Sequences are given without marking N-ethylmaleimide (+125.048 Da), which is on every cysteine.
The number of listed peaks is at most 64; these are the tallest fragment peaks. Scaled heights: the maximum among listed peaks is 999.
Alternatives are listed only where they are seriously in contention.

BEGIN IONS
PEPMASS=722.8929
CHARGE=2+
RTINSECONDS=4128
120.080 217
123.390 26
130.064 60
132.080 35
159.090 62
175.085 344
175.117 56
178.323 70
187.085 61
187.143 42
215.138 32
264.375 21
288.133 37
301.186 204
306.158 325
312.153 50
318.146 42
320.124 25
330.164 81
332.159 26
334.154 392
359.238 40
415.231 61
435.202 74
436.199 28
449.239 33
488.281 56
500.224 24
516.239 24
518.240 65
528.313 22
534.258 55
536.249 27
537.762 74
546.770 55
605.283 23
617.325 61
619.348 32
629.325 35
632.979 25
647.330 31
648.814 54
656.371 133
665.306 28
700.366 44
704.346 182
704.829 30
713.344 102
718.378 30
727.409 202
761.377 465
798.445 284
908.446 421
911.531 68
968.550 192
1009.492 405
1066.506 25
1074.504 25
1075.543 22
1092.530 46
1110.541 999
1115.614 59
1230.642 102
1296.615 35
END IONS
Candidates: {"LTDFGLAAGALNPGK": "very high"}
Calculated mass: 1443.7722 Da | Error: -0.6 ppm | Intensity explained: 29% | Bonds covered: 10 of 14 | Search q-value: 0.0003 | Observed mass: 1443.771 Da
Labelled peaks: 301.186 -> y(3), 415.231 -> y(4), 528.313 -> y(5), 656.371 -> y(7), 727.409 -> y(8), 798.445 -> y(9), 911.531 -> y(10), 968.550 -> y(11), 1115.614 -> y(12), 1230.642 -> y(13), 215.138 -> b(2), 330.164 -> b(3), 534.258 -> b(5), 647.330 -> b(6), 718.378 -> b(7), 312.153 -> b(3)-H2O, 516.239 -> b(5)-H2O, 629.325 -> b(6)-H2O, 700.366 -> b(7)-H2O, 187.143 -> a(2), 619.348 -> a(6), 320.124 -> int. DFG, 120.080 -> F immonium
Further peaks fit a co-eluting peptide: FWTTFGSEEALR (2+), giving 175.117 -> y(1), 334.154 -> b(2), 359.238 -> y(3), 435.202 -> b(3), 488.281 -> y(4), 536.249 -> b(4), 617.325 -> y(5), 761.377 -> y(7), 908.446 -> y(8), 1009.492 -> y(9), 1110.541 -> y(10), 1296.615 -> y(11)

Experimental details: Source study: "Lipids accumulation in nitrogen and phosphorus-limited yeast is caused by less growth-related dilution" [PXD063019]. Species listed for the study: Yarrowia lipolytica and Rhodotorula toruloides. Recorded for this sample: strain: IFO0880; material: cells; method: label-free data-dependent acquisition, Orbitrap Fusion Lumos. Protein cleavage by trypsin. Fragmented using HCD.